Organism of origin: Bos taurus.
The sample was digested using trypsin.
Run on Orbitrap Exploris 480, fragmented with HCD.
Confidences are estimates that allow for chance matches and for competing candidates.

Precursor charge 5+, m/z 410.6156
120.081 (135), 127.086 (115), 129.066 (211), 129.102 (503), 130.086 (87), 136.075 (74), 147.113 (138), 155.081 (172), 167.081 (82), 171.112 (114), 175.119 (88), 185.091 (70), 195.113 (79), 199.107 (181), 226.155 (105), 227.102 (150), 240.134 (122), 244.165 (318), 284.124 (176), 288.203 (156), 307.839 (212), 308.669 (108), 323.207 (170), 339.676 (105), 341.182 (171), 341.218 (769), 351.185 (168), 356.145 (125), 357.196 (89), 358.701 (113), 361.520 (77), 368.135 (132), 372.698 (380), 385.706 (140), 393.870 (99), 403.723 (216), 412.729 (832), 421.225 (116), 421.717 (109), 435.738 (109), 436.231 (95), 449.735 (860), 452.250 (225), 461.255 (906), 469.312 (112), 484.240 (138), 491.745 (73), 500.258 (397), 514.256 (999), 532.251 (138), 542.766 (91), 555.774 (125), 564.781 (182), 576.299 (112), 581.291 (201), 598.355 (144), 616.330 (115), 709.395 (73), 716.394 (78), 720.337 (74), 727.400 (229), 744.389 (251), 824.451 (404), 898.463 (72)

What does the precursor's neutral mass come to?
Neutral mass: 2048.042 Da; formula: (m/z − 1.00728) × 5.

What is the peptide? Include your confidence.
{"GAGPHRPAPGETPPEEKPPK": 0.99}

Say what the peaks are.
147.113 -> y1, 244.165 -> y2, 341.218 -> y3, 171.112 -> y3^2, 469.312 -> y4, 598.355 -> y5, 727.400 -> y6, 824.451 -> y7, 412.729 -> y7^2, 461.255 -> y8^2, 307.839 -> y8^3, 129.066 -> b2, 576.299 -> b6, 744.389 -> b8, 372.698 -> b8^2, 421.225 -> b9^2, 898.463 -> b10, 449.735 -> b10^2, 514.256 -> b11^2, 564.781 -> b12^2, 129.102 -> y1-18, 130.086 -> y1-17, 226.155 -> y2-18, 323.207 -> y3-18, 403.723 -> y7-18^2, 452.250 -> y8-18^2, 555.774 -> b12-18^2, 716.394 -> a8, 127.086 -> int. GP-28, 155.081 -> int. GP, 195.113 -> int. PP, 199.107 -> int. TP, 227.102 -> int. PE, 284.124 -> int. PGE, 356.145 -> int. PEE, 484.240 -> int. PEEK, 581.291 -> int. PPEEK